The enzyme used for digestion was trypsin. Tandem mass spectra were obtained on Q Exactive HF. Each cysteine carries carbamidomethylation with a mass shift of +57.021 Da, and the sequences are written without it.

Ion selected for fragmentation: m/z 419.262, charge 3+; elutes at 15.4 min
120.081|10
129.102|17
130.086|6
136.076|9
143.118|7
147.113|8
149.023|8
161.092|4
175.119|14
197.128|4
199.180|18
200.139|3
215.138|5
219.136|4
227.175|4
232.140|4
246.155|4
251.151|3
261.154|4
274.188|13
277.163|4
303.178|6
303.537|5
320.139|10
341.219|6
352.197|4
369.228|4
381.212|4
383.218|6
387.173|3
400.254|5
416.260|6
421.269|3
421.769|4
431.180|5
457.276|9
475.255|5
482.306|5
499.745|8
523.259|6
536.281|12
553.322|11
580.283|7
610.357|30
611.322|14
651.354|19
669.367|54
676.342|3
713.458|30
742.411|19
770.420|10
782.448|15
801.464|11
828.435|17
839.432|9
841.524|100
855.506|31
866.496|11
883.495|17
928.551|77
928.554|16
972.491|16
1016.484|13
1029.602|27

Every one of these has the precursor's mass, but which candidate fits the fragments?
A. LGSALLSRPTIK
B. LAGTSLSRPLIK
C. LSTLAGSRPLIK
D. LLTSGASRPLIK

LLTSGASRPLIK, labeled D.

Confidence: confident
Fragment matches: {"841.52": "y8", "855.51": "a9", "713.46": "y6", "1029.60": "y10", "199.18": "a2", "129.10": "y1-18", "883.50": "b9", "928.55": "y9", "147.11": "y1", "130.09": "y1-17", "227.18": "b2", "421.27": "y8^2"}